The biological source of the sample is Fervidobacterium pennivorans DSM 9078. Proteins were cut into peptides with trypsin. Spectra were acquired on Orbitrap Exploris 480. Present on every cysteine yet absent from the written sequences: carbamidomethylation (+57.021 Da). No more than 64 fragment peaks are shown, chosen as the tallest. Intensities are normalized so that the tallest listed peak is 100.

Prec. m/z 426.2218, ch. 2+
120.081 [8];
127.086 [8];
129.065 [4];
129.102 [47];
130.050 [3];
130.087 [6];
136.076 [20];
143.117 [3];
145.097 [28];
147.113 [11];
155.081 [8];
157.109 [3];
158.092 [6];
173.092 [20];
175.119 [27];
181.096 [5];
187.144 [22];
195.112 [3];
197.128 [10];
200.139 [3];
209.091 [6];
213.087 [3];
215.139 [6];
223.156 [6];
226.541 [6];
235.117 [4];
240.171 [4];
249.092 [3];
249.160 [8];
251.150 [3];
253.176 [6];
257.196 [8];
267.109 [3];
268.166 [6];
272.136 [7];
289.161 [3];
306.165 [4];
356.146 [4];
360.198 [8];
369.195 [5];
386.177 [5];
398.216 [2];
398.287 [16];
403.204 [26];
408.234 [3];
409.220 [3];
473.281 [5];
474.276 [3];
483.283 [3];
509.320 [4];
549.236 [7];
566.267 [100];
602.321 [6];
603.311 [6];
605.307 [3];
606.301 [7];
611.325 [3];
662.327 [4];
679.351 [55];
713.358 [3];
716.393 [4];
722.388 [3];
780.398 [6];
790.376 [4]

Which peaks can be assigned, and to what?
{"y1+ +R": 175.119, "y2+ +N": 289.161, "y3+ +N": 403.204, "y4+ +Y": 566.267, "y5+ +I": 679.351, "y6+ +T": 780.398, "b2+ +AT": 173.092, "y1-H2O+": 157.109, "y1-NH3+": 158.092, "y2-NH3+": 272.136, "y3-NH3+": 386.177, "y4-NH3+": 549.236, "y5-NH3+": 662.327, "b2-H2O+": 155.081, "b3-H2O+": 268.166, "a2+": 145.097, "TI-CO internal": 187.144, "TI-H2O internal": 197.128, "TI internal": 215.139, "imm Y": 136.076}

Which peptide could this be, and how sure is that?
ATIYNNR
How sure: near certain, 99%
Also possible: none